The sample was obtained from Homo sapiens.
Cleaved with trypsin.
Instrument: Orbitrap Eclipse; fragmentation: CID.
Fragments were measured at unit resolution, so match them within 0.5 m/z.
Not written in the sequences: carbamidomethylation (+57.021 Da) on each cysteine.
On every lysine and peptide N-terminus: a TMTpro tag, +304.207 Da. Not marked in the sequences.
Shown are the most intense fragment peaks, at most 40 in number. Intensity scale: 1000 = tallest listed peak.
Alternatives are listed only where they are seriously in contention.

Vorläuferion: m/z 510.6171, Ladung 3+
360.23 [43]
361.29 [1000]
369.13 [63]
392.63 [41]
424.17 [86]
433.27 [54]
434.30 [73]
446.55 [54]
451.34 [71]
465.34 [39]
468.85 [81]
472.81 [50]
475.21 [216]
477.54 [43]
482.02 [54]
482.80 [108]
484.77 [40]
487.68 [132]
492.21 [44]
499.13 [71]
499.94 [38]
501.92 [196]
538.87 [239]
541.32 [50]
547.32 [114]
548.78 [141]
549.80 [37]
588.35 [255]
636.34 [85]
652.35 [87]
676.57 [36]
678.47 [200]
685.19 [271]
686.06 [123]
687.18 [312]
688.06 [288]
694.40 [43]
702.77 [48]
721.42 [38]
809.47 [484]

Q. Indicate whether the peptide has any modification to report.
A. No reportable modification.

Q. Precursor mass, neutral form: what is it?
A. The calculation (m/z − 1.00728) × 3 returns 1528.829 Da.

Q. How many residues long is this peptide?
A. Residues: 9.

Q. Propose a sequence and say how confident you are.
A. ELFDYNLRR (0.99)

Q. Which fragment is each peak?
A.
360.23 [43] [none]
361.29 [1000] [y5^2+]
369.13 [63] [none]
392.63 [41] [none]
424.17 [86] [none]
433.27 [54] [none]
434.30 [73] [b1]
446.55 [54] [none]
451.34 [71] [none]
465.34 [39] [none]
468.85 [81] [none]
472.81 [50] [none]
475.21 [216] [none]
477.54 [43] [none]
482.02 [54] [none]
482.80 [108] [none]
484.77 [40] [none]
487.68 [132] [none]
492.21 [44] [y7^2+]
499.13 [71] [none]
499.94 [38] [none]
501.92 [196] [none]
538.87 [239] [none]
541.32 [50] [none]
547.32 [114] [b2]
548.78 [141] [y8^2+]
549.80 [37] [none]
588.35 [255] [none]
636.34 [85] [none]
652.35 [87] [none]
676.57 [36] [none]
678.47 [200] [b8^2+]
685.19 [271] [none]
686.06 [123] [none]
687.18 [312] [none]
688.06 [288] [none]
694.40 [43] [b3]
702.77 [48] [none]
721.42 [38] [y5]
809.47 [484] [b4]

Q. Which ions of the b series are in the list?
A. b1, b2, b3, b4 and b8.

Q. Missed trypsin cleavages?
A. The peptide has 1, after R8.

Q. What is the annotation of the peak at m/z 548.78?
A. That's y8^2+ at m/z 548.78, in other words the last 8 residues (LFDYNLRR), charge 2+.

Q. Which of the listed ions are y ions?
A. y5, y7 and y8.